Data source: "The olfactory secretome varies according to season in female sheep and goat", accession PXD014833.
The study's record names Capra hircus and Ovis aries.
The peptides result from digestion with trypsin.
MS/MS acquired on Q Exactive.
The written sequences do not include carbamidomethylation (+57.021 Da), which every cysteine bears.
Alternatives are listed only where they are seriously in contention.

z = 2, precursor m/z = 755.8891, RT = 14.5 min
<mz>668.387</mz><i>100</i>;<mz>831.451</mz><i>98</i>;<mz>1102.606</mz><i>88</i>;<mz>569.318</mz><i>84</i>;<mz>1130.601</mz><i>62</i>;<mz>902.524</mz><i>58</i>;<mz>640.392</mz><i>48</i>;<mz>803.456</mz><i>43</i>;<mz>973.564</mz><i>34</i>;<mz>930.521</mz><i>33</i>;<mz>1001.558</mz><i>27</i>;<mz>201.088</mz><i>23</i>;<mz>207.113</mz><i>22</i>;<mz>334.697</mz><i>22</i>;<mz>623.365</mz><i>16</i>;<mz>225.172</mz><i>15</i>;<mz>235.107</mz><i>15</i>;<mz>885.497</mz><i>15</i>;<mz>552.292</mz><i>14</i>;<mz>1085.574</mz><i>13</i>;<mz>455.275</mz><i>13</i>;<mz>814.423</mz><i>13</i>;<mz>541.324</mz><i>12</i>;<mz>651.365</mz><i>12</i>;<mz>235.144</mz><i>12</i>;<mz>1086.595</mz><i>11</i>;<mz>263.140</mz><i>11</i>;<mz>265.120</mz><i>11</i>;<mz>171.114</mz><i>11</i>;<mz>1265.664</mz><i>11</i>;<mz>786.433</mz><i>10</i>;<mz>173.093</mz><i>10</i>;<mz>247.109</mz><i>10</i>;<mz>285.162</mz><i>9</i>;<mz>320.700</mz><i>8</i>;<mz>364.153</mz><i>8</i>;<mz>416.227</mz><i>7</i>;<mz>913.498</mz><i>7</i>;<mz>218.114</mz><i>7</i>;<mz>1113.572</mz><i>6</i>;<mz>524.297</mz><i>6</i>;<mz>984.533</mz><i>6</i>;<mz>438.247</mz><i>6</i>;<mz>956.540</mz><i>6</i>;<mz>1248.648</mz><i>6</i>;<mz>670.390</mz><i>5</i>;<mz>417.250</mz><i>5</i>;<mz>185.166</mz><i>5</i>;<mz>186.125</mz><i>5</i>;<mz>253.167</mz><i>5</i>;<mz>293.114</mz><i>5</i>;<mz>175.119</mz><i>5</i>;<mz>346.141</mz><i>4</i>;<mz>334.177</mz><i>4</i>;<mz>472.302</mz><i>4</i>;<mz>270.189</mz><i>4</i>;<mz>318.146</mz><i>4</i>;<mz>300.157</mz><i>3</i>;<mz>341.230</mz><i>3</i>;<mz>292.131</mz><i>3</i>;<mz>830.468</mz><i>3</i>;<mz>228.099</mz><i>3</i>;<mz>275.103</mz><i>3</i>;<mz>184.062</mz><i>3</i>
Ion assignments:
- 218.114: y3 +AGA
- 341.230: b3 +RIA
- 455.275: b4 +N
- 569.318: b5 +N
- 668.387: b6 +V
- 831.451: b7 +Y
- 416.227: b7 2+
- 930.521: b8 +V
- 1001.558: b9 +A
- 1130.601: b10 +E
- 253.167: b2-NH3
- 438.247: b4-NH3
- 552.292: b5-NH3
- 651.365: b6-NH3
- 814.423: b7-NH3
- 913.498: b8-NH3
- 984.533: b9-NH3
- 1113.572: b10-NH3
- 541.324: a5
- 640.392: a6
- 803.456: a7
- 902.524: a8
- 973.564: a9
- 1102.606: a10
- 171.114: internal VA
- 173.093: internal AE-CO
- 201.088: internal AE
- 207.113: internal YA-CO
- 235.107: internal YA
- 235.144: internal VY-CO
- 263.140: internal VY
- 265.120: internal EY-CO
- 275.103: internal EY-H2O
- 292.131: internal YAG
- 293.114: internal EY
- 300.157: internal VAE
- 334.177: internal YVA
- 346.141: internal AEY-H2O
- 364.153: internal AEY
Proposed peptide: RIANNVYVAEYAGA
Certainty: near certain, 99%
Molecular formula: C67H103N19O21; Observed mass: 1509.764 Da; Stretches of unproven order: R1-A3, A12-A14